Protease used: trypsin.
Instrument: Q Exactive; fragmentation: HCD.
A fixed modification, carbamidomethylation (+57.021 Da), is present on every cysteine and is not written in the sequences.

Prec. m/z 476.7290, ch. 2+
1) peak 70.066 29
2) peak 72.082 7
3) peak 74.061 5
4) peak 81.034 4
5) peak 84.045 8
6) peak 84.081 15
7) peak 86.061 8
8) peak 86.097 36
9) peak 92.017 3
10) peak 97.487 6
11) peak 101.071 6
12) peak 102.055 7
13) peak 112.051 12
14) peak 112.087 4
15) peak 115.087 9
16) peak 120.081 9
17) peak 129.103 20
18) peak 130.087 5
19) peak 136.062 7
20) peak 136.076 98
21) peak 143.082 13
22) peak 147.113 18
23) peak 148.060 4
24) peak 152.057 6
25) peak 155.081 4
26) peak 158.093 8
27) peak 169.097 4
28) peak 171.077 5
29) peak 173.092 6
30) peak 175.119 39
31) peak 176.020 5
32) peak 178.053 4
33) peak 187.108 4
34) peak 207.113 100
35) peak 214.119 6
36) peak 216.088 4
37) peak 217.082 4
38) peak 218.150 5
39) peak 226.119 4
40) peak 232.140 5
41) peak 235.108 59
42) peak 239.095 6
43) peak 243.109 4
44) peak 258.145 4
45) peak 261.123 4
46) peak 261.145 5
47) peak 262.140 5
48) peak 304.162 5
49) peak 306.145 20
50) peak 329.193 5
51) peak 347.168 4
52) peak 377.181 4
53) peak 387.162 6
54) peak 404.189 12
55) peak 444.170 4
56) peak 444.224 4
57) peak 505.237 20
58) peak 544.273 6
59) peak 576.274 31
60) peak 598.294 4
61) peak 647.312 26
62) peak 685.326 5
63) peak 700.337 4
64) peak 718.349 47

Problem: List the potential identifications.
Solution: AYAAATGGDR (confidence 99%)

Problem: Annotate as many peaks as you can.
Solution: 175.119 is y1, 347.168 is y3, 404.189 is y4, 505.237 is y5, 576.274 is y6, 647.312 is y7, 718.349 is y8, 235.108 is b2, 306.145 is b3, 377.181 is b4, 158.093 is y1-NH3, 387.162 is y4-NH3, 700.337 is y8-H2O, 207.113 is a2, 115.087 is internal AA-CO, 143.082 is internal AA, 155.081 is internal AT-H2O, 173.092 is internal AT, 214.119 is internal AAA, 74.061 is T immonium, 112.087 is R-NH3 immonium, 136.076 is Y immonium

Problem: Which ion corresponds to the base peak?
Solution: m/z 207.113: a2, the first 2 residues (AY), charge 1+, minus CO.

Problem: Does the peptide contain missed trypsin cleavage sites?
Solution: No missed cleavages.